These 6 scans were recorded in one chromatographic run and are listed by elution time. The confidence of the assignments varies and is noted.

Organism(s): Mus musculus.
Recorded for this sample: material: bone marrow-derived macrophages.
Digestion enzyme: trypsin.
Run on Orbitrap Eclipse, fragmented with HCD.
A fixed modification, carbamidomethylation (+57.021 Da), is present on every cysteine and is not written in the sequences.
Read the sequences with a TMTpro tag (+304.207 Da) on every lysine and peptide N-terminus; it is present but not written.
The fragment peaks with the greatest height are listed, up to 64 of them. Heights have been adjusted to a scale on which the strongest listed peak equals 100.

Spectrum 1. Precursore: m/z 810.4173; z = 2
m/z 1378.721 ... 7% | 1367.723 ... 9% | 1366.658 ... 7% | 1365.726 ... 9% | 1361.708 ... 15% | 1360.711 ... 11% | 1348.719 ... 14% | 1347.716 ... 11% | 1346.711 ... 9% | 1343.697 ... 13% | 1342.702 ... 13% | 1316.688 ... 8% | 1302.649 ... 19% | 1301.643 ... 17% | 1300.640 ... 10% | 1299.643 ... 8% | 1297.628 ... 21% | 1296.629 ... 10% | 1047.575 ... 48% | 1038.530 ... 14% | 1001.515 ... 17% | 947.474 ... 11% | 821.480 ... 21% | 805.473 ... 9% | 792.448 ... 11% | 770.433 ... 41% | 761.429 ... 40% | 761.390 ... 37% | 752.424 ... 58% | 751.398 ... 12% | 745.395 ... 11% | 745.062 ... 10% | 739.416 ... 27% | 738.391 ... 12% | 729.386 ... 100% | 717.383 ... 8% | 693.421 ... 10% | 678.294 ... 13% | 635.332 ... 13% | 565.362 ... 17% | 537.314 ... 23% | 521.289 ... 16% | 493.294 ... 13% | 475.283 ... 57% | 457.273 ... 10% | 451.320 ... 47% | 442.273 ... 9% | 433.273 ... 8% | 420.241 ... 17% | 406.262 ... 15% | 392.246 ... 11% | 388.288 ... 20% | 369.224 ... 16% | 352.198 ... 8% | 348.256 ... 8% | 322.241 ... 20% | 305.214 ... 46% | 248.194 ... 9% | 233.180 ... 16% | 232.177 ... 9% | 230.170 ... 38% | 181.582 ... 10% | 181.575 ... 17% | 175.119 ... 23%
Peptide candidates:
1. TS[Phospho]PEGAQNK	99%
Monoisotopic mass: 1618.8213 Da
Observed mass: 1618.820 Da
Fragment annotation: 305.214 is tag ion, 406.262 is b1+, 451.320 is y1+, 475.283 is b2-H3PO4+, 565.362 is y2+, 693.421 is y3+, 761.429 is prec-H3PO4++, 821.480 is y5+, 1047.575 is y7+

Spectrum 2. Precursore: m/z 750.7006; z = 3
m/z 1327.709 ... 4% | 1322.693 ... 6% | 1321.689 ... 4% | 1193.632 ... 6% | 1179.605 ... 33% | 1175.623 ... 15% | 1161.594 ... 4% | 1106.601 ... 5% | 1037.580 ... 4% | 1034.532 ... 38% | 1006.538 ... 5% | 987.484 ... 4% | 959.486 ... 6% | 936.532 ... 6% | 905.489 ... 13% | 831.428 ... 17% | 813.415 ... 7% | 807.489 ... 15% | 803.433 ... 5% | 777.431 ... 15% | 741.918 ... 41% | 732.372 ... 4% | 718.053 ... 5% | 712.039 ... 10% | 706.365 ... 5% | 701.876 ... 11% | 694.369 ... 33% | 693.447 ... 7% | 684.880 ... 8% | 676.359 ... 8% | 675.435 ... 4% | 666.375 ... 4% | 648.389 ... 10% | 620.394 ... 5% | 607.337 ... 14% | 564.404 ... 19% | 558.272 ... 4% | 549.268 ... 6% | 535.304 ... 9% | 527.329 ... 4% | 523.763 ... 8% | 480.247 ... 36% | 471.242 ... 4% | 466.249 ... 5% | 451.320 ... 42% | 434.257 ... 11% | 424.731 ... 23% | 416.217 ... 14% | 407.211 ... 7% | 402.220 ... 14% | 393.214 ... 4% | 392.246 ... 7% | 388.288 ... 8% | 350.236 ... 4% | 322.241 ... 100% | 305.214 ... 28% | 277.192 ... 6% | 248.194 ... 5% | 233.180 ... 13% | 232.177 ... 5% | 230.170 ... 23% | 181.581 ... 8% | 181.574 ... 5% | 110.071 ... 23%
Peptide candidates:
1. STNSHQSS[Phospho]TENELK	95%
Monoisotopic mass: 2249.0822 Da
Observed mass: 2249.080 Da
Fragment annotation: 110.071 is immonium H, 305.214 is tag ion, 392.246 is b1+, 407.211 is b5-H2O++, 416.217 is b5++, 451.320 is y1+, 471.242 is b6-H2O++, 480.247 is b6++, 523.763 is b7++, 558.272 is b8-H3PO4++, 564.404 is y2+, 607.337 is b3+, 666.375 is a4+, 675.435 is y3-H2O+, 676.359 is b4-H2O+, 693.447 is y3+, 694.369 is b4+, 803.433 is a5+, 807.489 is y4+, 813.415 is b5-H2O+, 831.428 is b5+, 936.532 is y5+, 959.486 is b6+, 1037.580 is y6+, 1106.601 is y7-H3PO4+, 1193.632 is y8-H3PO4+, 1321.689 is y9-H3PO4+, 1322.693 is y9-H3PO4+ isotope

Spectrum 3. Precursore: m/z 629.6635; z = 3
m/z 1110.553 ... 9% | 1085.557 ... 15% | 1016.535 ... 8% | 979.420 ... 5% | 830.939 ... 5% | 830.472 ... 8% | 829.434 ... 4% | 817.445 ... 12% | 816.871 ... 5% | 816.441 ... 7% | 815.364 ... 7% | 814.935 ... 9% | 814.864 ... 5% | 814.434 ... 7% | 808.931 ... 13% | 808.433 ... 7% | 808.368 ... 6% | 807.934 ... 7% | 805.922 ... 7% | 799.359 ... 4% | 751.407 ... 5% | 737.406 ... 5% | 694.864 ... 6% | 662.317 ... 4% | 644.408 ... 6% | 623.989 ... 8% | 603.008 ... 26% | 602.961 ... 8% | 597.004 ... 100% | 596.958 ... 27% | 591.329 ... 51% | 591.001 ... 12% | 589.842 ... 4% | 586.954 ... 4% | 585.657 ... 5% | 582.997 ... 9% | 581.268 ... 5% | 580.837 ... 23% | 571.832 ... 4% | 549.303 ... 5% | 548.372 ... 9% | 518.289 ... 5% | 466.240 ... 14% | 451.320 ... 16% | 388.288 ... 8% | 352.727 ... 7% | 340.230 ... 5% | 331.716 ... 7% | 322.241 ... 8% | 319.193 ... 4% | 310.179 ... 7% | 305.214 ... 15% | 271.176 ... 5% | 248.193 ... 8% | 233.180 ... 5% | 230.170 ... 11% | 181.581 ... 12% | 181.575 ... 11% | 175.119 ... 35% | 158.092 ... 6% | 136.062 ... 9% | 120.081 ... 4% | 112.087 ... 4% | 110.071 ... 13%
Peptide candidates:
1. RSRS[Phospho]GEGEVSGLLR	95%
Monoisotopic mass: 1885.9696 Da
Observed mass: 1885.969 Da
Fragment annotation: 112.087 is immonium R-NH3, 158.092 is y1-NH3+, 175.119 is y1+, 271.176 is y2-NH3+, 305.214 is tag ion, 352.727 is b3++, 597.004 is prec-H3PO4+++, 623.989 is prec-NH3+++, 644.408 is y6+, 694.864 is b11-H3PO4++, 751.407 is b12-H3PO4++, 830.472 is y8+, 1016.535 is y10+, 1085.557 is y11-H3PO4+

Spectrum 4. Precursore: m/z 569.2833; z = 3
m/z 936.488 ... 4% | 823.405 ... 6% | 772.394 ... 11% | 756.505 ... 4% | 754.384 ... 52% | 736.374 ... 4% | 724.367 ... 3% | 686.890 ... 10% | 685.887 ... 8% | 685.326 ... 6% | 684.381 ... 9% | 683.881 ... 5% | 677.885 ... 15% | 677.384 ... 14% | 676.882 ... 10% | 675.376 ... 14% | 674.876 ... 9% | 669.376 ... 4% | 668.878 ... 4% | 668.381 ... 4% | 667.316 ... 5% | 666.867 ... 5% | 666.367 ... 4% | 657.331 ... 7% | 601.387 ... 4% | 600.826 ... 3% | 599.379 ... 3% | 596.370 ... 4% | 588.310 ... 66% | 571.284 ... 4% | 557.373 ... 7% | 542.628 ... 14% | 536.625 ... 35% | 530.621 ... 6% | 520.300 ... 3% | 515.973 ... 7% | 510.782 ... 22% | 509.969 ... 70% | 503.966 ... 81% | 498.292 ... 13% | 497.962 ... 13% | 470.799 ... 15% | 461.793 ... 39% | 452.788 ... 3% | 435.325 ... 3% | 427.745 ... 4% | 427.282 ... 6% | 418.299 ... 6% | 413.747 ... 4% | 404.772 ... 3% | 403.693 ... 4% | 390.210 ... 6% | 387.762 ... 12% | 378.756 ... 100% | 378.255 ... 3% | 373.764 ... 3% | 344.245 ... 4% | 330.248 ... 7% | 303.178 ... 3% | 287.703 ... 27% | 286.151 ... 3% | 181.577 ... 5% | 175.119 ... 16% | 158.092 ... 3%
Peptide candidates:
1. LRLS[Phospho]PS[Phospho]PTSQR	99%
Monoisotopic mass: 1704.8286 Da
Observed mass: 1704.828 Da
Fragment annotation: 158.092 is y1-NH3+, 175.119 is y1+, 286.151 is y2-NH3+, 287.703 is b2++, 303.178 is y2+, 344.245 is b3++, 378.756 is b4-H3PO4++, 390.210 is y3+, 418.299 is b1+, 427.282 is b5-H3PO4++, 427.745 is b4++, 510.782 is b6-H3PO4++, 536.625 is prec-H3PO4+++, 557.373 is b2-NH3+, 571.284 is y5-NH3+, 588.310 is y5+, 657.331 is y6-H3PO4+, 754.384 is y7-H3PO4+, 756.505 is b4-H3PO4+

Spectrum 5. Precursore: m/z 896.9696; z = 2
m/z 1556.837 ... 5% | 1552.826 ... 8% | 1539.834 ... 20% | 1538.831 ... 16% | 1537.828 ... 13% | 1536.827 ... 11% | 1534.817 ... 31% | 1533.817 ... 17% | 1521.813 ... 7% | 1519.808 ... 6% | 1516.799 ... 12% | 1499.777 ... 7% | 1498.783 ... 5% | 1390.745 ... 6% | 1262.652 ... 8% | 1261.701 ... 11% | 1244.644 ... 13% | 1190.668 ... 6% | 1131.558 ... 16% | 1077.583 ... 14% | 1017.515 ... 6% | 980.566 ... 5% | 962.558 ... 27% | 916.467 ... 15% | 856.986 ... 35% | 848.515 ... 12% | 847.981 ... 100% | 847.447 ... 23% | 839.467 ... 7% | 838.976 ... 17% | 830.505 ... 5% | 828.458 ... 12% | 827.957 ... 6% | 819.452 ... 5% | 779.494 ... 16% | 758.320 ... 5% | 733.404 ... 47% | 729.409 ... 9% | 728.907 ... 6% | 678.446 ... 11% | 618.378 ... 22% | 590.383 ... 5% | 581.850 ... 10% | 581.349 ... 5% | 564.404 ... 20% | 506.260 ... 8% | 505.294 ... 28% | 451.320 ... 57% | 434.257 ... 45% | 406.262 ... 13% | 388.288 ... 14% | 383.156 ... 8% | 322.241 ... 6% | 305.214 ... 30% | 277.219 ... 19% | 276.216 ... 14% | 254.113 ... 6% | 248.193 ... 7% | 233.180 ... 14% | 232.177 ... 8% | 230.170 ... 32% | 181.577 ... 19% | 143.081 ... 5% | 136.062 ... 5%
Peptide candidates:
1. EALDNS[Phospho]TNLK	98%
Monoisotopic mass: 1791.9265 Da
Observed mass: 1791.925 Da
Fragment annotation: 305.214 is tag ion, 406.262 is a1+, 434.257 is b1+, 451.320 is y1+, 505.294 is b2+, 564.404 is y2+, 590.383 is a3+, 618.378 is b3+, 678.446 is y3+, 733.404 is b4+, 779.494 is y4+, 819.452 is a5+, 847.447 is b5+, 847.981 is prec-H3PO4++, 848.515 is y5-H3PO4+, 916.467 is b6-H3PO4+, 962.558 is y6-H3PO4+, 1017.515 is b7-H3PO4+, 1077.583 is y7-H3PO4+, 1131.558 is b8-H3PO4+, 1190.668 is y8-H3PO4+, 1244.644 is b9-H3PO4+, 1261.701 is y9-H3PO4+

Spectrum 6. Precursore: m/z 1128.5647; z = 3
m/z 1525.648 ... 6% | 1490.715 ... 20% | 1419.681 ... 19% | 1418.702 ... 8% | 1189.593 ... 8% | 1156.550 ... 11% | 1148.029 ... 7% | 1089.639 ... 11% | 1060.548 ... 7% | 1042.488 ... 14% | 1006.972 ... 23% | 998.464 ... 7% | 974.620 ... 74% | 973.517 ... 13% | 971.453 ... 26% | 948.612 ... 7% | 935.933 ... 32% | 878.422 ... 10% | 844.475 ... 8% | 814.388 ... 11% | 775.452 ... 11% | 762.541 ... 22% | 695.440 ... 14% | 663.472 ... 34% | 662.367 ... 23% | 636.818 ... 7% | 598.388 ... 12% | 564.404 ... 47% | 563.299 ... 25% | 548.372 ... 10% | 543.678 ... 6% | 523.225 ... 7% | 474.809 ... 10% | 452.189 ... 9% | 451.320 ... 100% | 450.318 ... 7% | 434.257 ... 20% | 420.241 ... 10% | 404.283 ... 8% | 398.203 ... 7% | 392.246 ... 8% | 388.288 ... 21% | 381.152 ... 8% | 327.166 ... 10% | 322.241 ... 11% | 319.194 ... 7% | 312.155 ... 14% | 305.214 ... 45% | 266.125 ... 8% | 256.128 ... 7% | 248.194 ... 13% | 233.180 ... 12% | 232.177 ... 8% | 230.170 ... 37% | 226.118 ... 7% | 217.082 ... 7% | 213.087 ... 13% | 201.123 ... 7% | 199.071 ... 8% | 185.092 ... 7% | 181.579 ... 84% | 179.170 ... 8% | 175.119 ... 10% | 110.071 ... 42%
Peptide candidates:
1. EEVLS[Phospho]ESETEAHQDAAALDPDVVIK	75%
2. EEVLSES[Phospho]ETEAHQDAAALDPDVVIK	15%
Localization is not certain.
Observed mass: 3382.672 Da
Fragment annotation, assuming the first: 110.071 is immonium H, 185.092 is DP-CO internal, 199.071 is ES-H2O internal, 213.087 is DP internal, 217.082 is ES internal, 266.125 is HQ internal, 305.214 is tag ion, 312.155 is PDV internal, 381.152 is HQD internal, 434.257 is b1+, 451.320 is y1+, 452.189 is AHQD internal, 563.299 is b2+, 564.404 is y2+, 662.367 is b3+, 663.472 is y3+, 762.541 is y4+, 775.452 is b4+, 814.388 is b12-H3PO4++, 844.475 is b5-H3PO4+, 878.422 is b13-H3PO4++, 935.933 is b14-H3PO4++, 971.453 is b15-H3PO4++, 973.517 is b6-H3PO4+, 974.620 is y6+, 1006.972 is b16-H3PO4++, 1042.488 is b17-H3PO4++, 1060.548 is b7-H3PO4+, 1089.639 is y7+, 1148.029 is b18++, 1156.550 is b19-H3PO4++, 1189.593 is b8-H3PO4+, 1419.681 is b10-H3PO4+, 1490.715 is b11-H3PO4+